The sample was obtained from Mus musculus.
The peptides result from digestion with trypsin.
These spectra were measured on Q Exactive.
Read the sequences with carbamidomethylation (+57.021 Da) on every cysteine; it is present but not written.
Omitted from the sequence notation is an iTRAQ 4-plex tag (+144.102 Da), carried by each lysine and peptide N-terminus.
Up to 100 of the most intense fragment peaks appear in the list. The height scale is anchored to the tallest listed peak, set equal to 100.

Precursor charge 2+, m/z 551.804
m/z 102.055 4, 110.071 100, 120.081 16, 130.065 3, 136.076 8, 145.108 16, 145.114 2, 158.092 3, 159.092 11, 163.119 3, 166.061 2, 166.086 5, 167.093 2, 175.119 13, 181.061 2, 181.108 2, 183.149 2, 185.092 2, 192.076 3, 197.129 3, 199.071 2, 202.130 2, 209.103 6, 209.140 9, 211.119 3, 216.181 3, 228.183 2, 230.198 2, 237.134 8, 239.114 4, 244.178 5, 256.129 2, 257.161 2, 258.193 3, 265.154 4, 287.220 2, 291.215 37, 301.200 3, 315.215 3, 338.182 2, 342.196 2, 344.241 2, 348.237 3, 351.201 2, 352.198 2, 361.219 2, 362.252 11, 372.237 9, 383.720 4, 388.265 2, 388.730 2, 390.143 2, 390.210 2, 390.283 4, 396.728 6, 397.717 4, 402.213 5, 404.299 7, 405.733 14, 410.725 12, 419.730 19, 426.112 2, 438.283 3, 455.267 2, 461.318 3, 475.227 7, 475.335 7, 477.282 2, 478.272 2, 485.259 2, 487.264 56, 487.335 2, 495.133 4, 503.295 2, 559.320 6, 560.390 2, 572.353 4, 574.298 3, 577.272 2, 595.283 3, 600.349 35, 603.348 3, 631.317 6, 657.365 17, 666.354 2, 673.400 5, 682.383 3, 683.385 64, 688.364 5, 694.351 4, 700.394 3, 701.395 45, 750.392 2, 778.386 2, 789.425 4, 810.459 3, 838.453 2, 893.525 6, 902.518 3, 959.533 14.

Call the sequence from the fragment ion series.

With m/z 551.804 and charge 2+, the precursor has a neutral mass of 1101.593 Da.

y ions, from the C-terminus, starting at water plus a proton (19.018):
y1 166.086: +147.068 = F
y2 265.154: +99.068 = V
y3 402.213: +137.059 = H
Delta (MH+ - last y): 700.39 = an unassigned stretch

Reading the b ions from the N-terminus, with a proton (1.007) as the start:
b1 244.178: +243.171 = V with the terminal +144.10
b2 301.200: +57.022 = G
b3 372.237: +71.037 = A
b4 487.264: +115.027 = D
b5 600.349: +113.085 = L/I
b6 701.395: +101.046 = T
b7 838.453: +137.058 = H
Last b ion to MH+ minus water: 246.14 = a gap that may be F + V (this step gives no order)

For the matched peptide, VGADLTHVF, the calculated mass is 1101.594 Da. Telling L from I takes more than these masses.

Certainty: near certain
Identified fragments: 110.07: Imm-H, 683.39: b6-H2O, 487.26: b4, 701.40: b6, 600.35: b5, 419.73: b7++, 145.11: cleaved tag, 120.08: Imm-F, 410.73: b7-H2O++, 372.24: b3, 209.14: int(HV-CO), 237.13: int(HV), 673.40: a6, 402.21: y3, 166.09: y1, 244.18: b1, 572.35: a5, 265.15: y2, 239.11: int(TH), 211.12: int(TH-CO), 216.18: a1, 810.46: a7, 301.20: b2, 838.45: b7, 344.24: a3, 338.18: int(THV), 352.20: int(LTH)